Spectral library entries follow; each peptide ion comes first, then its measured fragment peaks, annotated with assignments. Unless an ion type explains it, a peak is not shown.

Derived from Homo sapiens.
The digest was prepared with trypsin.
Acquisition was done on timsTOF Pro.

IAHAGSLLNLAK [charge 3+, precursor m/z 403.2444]
218.153 8.9 y2
228.135 10.5 LN internal
322.190 26.5 b3
331.237 31.6 y3
428.255 12.2 y4-NH3
445.278 60.7 y4
450.247 31.7 b5
509.285 16.1 a6
519.270 79.2 b6-H2O
537.280 100.0 b6
558.360 33.2 y5
632.351 58.4 b7-H2O
650.360 38.0 b7
654.424 13.0 y6-NH3
763.454 8.2 b8
815.508 7.7 y8
886.542 10.7 y9
Match confidence: 99%